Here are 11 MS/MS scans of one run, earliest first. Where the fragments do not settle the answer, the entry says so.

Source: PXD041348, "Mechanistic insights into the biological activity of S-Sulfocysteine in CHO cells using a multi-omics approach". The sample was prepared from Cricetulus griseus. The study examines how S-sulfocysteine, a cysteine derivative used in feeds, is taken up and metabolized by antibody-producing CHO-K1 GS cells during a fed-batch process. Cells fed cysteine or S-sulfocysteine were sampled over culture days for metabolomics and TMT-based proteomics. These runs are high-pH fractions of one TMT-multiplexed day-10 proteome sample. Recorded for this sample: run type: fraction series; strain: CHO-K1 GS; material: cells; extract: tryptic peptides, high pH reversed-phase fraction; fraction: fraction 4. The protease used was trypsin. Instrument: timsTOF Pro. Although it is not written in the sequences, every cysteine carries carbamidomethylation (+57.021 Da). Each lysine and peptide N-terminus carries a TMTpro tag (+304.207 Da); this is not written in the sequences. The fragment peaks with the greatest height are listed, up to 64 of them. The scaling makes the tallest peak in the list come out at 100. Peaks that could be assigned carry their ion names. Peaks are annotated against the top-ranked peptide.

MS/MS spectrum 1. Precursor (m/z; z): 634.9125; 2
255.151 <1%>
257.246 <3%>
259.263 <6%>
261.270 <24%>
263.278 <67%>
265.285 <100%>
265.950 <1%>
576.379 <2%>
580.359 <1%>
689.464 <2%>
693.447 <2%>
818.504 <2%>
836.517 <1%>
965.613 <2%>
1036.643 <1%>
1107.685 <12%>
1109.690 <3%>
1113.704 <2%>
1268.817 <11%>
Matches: no confident match

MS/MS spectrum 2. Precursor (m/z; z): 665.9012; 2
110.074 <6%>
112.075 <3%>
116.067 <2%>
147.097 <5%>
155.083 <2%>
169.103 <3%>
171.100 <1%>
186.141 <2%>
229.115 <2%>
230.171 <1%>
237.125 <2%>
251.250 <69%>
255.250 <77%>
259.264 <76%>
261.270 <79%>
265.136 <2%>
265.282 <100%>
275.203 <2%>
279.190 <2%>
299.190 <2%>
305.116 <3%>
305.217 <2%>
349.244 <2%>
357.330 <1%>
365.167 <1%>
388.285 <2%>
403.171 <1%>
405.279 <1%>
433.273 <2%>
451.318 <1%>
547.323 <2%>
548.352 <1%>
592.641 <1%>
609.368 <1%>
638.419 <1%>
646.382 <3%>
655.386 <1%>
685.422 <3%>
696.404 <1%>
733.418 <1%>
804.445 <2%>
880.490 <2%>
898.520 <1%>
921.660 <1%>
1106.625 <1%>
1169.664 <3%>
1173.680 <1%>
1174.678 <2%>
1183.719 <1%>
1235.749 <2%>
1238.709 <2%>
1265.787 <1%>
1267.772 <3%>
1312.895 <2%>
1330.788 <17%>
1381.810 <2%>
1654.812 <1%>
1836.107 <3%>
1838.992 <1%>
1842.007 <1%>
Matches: no reliable match

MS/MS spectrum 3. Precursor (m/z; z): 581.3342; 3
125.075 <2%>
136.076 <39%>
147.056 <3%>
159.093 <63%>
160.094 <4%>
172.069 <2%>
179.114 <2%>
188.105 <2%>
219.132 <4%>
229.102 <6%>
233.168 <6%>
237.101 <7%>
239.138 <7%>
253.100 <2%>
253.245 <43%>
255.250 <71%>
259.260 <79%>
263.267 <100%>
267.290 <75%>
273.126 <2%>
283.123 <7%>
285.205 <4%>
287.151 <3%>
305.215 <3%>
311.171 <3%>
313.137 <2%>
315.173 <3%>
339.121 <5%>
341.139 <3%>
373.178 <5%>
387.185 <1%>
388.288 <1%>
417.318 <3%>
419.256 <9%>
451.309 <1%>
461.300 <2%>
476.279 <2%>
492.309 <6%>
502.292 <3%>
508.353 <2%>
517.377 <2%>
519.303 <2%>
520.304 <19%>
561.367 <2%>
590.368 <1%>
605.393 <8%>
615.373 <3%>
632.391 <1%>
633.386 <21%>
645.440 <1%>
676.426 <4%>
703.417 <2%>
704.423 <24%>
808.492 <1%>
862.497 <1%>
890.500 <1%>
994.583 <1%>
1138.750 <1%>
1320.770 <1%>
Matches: no reliable match

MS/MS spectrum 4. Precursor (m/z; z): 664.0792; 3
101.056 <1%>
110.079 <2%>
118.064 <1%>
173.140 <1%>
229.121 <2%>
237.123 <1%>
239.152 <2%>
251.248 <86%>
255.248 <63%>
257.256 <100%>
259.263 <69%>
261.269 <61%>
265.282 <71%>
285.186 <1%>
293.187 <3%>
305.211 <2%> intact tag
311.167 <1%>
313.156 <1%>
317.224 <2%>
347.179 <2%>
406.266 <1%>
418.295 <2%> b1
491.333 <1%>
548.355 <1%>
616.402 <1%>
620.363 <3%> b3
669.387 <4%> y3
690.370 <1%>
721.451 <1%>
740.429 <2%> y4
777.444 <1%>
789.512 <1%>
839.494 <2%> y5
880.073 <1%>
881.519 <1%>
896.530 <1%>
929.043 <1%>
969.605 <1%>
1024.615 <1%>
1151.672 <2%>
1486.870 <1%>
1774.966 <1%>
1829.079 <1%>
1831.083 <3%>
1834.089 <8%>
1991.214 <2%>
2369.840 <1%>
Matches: {"LSDKVVASMK": "80%"}

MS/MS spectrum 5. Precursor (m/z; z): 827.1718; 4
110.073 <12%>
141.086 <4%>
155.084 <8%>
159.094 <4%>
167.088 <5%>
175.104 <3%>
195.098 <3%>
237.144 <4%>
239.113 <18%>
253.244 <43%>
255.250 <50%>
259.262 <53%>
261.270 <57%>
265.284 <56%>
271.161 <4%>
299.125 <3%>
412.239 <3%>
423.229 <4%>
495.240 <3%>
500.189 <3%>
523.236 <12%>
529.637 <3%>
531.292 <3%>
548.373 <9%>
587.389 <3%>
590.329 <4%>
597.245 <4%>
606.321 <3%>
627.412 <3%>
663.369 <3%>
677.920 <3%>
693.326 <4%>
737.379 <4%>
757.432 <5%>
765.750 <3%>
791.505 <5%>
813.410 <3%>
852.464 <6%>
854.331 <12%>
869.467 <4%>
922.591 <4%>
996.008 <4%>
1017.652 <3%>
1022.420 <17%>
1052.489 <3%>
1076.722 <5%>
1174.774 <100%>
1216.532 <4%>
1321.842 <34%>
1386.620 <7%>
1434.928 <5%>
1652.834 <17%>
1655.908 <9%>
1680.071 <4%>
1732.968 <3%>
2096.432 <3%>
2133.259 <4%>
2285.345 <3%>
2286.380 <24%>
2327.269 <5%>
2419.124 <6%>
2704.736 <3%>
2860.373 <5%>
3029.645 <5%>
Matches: none found

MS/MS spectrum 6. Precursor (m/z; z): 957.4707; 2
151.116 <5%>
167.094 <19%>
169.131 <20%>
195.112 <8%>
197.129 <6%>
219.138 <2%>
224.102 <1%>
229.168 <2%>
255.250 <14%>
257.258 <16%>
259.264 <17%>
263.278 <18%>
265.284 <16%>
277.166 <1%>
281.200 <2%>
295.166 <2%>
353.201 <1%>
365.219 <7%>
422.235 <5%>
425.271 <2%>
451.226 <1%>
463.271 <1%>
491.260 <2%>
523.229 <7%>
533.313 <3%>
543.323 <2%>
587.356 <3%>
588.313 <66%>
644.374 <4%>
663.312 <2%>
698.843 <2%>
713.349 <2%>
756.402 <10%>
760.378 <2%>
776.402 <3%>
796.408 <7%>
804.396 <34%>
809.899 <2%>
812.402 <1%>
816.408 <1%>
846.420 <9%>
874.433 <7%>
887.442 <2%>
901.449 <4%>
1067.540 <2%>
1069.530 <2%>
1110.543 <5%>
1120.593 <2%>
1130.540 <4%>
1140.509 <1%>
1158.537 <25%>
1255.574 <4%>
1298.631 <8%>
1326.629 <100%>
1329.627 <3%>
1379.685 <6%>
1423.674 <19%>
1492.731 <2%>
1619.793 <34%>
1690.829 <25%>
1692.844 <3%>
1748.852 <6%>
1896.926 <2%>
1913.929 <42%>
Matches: unassigned

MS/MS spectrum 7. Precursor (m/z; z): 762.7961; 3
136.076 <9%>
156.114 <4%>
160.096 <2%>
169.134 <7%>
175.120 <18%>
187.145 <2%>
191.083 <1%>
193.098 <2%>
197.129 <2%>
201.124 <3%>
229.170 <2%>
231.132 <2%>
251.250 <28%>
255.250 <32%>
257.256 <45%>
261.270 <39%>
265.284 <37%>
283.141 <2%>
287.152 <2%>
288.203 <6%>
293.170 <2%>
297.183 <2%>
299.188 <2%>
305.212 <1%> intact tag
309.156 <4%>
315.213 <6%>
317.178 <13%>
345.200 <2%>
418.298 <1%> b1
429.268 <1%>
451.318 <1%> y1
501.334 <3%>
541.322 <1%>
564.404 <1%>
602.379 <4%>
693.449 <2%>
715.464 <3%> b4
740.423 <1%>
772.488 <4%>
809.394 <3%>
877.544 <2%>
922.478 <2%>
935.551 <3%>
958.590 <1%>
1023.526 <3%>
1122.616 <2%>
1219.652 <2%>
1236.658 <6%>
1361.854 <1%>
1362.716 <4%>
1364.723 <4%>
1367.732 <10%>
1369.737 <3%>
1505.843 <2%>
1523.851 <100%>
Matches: {"LLSPVVPQISAPQSNK": "20%", "LKQEQEDLELK at M+1": "15%"}
More than one peptide fits the precursor and some of the fragments.
Probable second peptide in the scan: PVTLGYWDIR, 2+, precursor 762.43. Ions: y1 175.120, y2 288.203, b2 501.334, b3 602.379, b5 772.488, y6 809.394, y7 922.478, b6 935.551, y8 1023.526, b8 1236.658

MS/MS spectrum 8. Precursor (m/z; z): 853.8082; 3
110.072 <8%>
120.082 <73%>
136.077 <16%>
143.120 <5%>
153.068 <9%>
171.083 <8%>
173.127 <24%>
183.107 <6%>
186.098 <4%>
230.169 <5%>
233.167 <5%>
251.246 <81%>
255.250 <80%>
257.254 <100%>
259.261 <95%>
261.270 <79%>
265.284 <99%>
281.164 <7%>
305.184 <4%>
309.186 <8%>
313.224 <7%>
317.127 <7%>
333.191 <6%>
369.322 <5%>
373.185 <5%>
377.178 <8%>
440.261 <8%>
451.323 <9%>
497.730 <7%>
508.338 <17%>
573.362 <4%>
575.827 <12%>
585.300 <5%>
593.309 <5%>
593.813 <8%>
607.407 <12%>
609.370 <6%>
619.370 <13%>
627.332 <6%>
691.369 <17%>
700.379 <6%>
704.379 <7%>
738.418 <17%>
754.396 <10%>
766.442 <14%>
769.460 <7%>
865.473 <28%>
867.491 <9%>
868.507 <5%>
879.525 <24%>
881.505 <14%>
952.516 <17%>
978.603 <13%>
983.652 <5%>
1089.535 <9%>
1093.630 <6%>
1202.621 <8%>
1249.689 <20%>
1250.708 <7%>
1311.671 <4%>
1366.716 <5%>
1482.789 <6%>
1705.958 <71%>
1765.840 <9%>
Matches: unknown
A peptide near this m/z would explain some peaks: VSQFLVDGVCTVANCVGK, 3+, precursor 854.46. Ions: y1 451.323, y2 508.338, y3 607.407, b3 619.370, b4 766.442, b5 879.525, y6 952.516

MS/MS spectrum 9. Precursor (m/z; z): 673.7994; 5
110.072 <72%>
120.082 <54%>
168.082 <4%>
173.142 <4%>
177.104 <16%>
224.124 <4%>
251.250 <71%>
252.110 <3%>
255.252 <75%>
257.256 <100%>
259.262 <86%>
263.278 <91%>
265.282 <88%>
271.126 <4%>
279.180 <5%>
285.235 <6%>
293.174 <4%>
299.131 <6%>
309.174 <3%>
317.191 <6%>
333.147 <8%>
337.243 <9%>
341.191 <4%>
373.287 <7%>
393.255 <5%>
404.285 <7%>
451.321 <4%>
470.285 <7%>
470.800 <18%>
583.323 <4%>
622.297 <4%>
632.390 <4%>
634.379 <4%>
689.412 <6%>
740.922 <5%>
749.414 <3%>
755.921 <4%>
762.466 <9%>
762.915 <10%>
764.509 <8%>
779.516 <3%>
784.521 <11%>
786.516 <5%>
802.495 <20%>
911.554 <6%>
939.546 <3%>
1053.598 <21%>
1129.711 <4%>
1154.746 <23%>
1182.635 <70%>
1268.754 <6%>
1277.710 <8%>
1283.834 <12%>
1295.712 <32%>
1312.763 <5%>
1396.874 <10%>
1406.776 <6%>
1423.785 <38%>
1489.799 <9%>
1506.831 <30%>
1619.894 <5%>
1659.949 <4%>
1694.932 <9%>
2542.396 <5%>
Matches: none found

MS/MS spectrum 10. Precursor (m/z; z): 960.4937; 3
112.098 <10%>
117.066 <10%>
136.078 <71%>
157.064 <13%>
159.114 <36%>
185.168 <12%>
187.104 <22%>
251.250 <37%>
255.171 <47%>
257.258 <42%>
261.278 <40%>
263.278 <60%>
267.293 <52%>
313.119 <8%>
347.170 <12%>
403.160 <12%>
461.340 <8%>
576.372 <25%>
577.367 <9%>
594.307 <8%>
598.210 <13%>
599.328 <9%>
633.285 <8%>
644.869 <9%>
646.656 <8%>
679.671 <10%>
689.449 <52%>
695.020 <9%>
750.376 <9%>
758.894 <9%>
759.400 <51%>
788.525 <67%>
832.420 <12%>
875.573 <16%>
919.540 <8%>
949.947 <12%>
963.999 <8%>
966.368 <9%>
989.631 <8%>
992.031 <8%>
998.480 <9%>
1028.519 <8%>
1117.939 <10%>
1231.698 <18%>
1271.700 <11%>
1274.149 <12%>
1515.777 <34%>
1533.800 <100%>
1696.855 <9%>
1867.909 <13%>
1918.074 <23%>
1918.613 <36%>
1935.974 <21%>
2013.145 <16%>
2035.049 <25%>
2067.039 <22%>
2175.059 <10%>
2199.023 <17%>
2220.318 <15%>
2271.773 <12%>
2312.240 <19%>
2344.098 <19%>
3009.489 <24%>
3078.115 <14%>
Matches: unassigned

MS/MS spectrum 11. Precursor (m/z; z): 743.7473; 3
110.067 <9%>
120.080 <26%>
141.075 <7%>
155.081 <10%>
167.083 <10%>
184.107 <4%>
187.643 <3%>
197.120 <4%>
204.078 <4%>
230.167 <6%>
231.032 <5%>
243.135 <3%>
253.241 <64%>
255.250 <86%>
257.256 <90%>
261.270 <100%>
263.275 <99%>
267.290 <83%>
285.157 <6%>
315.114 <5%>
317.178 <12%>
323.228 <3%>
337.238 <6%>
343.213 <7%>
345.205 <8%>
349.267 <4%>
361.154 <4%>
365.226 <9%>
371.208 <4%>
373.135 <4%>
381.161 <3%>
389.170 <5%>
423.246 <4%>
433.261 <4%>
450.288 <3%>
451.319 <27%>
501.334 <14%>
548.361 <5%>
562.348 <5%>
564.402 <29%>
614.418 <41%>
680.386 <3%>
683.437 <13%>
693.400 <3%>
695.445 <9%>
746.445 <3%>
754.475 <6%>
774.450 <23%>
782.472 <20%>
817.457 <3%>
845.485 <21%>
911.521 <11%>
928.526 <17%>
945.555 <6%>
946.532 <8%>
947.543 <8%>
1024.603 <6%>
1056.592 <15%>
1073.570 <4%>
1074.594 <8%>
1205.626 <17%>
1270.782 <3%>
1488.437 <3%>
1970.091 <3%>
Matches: no peptide assigned